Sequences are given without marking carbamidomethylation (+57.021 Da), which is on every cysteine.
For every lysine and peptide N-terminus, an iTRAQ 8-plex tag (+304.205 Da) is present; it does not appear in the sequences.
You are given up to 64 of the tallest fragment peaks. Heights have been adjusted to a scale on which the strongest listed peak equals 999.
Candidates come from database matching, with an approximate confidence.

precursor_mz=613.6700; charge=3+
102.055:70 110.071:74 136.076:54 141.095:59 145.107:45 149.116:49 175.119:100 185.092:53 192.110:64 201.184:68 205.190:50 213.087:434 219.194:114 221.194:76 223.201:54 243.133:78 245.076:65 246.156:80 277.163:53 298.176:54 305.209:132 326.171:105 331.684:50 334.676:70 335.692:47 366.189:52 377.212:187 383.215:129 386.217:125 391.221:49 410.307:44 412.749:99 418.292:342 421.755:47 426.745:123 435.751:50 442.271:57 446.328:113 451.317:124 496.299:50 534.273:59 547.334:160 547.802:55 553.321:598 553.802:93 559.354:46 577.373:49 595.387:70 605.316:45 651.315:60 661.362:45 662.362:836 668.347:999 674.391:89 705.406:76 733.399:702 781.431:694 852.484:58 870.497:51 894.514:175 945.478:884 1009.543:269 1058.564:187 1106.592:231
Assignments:
| m/z | ion |
|---|---|
| 175.119 | y1 |
| 246.156 | y2 |
| 383.215 | y3 |
| 192.110 | y3++ |
| 496.299 | y4 |
| 553.321 | y5 |
| 277.163 | y5++ |
| 668.347 | y6 |
| 334.676 | y6++ |
| 781.431 | y7 |
| 391.221 | y7++ |
| 894.514 | y8 |
| 1009.543 | y9 |
| 1106.592 | y10 |
| 553.802 | y10++ |
| 418.292 | b1 |
| 547.334 | b2 |
| 662.362 | b3 |
| 733.399 | b4 |
| 945.478 | b6 |
| 1058.564 | b7 |
| 366.189 | y3-NH3 |
| 651.315 | y6-NH3 |
| 705.406 | a4 |
| 185.092 | internal PD-CO |
| 213.087 | internal PD |
| 245.076 | internal ED |
| 326.171 | internal PDI |
| 102.055 | imm. E |
| 110.071 | imm. H |
Best match: IEDAPDIIDGLHAR - 99%
PTMs: only the fixed ones; Intensity explained: 76%; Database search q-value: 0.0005; Protein match: Ferredoxin--nitrite reductase, chloroplastic (PTTT1_LOCUS13892, A0A8J9SIH4); Location: 66-79; Order not shown by the fragments: none

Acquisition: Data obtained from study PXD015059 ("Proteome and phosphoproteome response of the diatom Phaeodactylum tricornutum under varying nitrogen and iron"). Source species: Phaeodactylum tricornutum. Sample details: material: cells. The proteins were cleaved with trypsin. Instrument | LTQ Orbitrap Velos.